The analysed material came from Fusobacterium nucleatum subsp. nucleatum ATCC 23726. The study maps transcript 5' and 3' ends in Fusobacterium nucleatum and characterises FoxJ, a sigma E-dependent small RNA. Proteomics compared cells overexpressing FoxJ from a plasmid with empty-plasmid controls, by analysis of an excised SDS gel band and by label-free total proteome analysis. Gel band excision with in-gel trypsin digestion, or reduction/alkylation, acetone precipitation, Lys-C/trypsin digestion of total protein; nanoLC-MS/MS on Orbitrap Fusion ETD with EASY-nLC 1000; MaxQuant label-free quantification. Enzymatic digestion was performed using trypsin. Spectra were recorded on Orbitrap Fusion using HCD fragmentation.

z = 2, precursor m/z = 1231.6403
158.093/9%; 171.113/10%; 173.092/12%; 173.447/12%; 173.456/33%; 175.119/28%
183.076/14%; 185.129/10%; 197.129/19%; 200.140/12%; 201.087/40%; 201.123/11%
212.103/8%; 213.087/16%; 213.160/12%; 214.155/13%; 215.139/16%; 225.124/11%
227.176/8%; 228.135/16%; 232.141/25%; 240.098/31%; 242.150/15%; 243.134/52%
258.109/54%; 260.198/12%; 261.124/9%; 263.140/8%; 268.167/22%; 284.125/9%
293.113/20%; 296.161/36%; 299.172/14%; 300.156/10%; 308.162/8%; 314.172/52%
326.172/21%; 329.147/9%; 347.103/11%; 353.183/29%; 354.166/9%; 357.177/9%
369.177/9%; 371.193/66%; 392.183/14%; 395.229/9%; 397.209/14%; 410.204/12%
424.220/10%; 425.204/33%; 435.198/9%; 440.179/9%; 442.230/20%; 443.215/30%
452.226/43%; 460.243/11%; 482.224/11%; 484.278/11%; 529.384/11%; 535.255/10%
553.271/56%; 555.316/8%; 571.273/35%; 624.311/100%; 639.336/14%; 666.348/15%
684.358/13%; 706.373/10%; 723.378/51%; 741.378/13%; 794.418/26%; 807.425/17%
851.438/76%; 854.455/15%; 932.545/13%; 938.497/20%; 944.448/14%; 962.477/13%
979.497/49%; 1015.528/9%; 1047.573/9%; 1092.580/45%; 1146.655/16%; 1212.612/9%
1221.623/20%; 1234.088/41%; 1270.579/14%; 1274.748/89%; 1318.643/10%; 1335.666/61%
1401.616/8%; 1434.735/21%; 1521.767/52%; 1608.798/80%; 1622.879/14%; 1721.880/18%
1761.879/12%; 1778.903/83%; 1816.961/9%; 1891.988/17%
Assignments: 175.119: y1 +R | 232.141: y2 +G | 452.226: y4 +GY | 553.271: y5 +T | 624.311: y6 +A | 723.378: y7 +V | 794.418: y8 +A | 851.438: y9 +G | 979.497: y10 +Q | 1092.580: y11 +L | 1221.623: y12 +E | 1335.666: y13 +N | 1434.735: y14 +V | 1521.767: y15 +S | 1608.798: y16 +S | 1721.880: y17 +L | 1778.903: y18 +G | 1891.988: y19 +I | 201.087: b2 +EA | 314.172: b3 +L | 443.215: b4 +E | 571.273: b5 +Q | 684.358: b6 +I | 741.378: b7 +G | 854.455: b8 +L | 158.093: y1-NH3 | 435.198: y4-NH3 | 962.477: y10-NH3 | 1318.643: y13-NH3 | 1761.879: y18-NH3 | 183.076: b2-H2O | 296.161: b3-H2O | 425.204: b4-H2O | 666.348: b6-H2O | 173.092: a2 | 171.113: int. IG | 185.129: int. AL | 201.123: int. LS | 214.155: int. QI-CO | 215.139: int. LE-CO | 225.124: int. LE-H2O | 228.135: int. GAV | 240.098: int. EQ-H2O | 242.150: int. QI | 243.134: int. LE | 258.109: int. EQ | 299.172: int. QIG | 353.183: int. LEQ-H2O | 357.177: int. NEL | 371.193: int. LEQ | 442.230: int. ALEQ | 484.278: int. LEQI
Best candidate: EALEQIGLSSVNELQGAVATGYGR, 90%
Mods: none
Chemical formula: C105H172N30O38
Error: +8.6 ppm
Matched intensity: 69%
Bonds covered: 21 of 23
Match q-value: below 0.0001
Residues whose order the peaks leave open: E1-A2, G21-Y22